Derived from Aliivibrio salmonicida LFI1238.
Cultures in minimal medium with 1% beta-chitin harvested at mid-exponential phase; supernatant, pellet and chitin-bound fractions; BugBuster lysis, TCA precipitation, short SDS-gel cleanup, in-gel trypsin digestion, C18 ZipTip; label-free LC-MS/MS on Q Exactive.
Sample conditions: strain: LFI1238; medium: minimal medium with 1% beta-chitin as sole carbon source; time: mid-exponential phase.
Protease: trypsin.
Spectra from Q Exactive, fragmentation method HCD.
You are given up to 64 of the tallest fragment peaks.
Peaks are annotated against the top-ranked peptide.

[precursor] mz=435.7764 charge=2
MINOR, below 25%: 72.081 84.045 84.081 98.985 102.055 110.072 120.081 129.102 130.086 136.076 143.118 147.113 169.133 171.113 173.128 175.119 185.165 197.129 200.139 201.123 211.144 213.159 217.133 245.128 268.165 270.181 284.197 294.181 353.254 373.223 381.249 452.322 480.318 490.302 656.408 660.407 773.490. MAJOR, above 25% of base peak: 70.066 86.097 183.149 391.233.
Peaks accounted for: 147.11 (y1), 294.18 (y2), 391.23 (y3), 490.30 (y4), 660.41 (y6), 773.49 (y7), 211.14 (b2), 268.17 (b3), 381.25 (b4), 480.32 (b5), 129.10 (y1-H2O), 130.09 (y1-NH3), 373.22 (y3-H2O), 183.15 (a2), 353.25 (a4), 452.32 (a5), 143.12 (int. IG-CO), 169.13 (int. VP-CO), 171.11 (int. IG), 185.17 (int. IV-CO), 197.13 (int. VP), 213.16 (int. IV), 217.13 (int. PF-CO), 245.13 (int. PF), 270.18 (int. GIV), 284.20 (int. IGI), 70.07 (Imm-P), 72.08 (Imm-V), 84.08 (Imm-K-NH3), 86.10 (Imm-L/I), 120.08 (Imm-F)
Peptide call: PIGIVPFK
Match confidence: 99%
Modified residues: none
Chemical formula: C44H71N9O9
Theoretical neutral mass: 869.5375 Da
Precursor error: +0.9 ppm
Matched intensity: 95%
Protein match: Tol-Pal system protein TolB (tolB, B6EGK3)
Residues: 37-44
Taxon: Aliivibrio salmonicida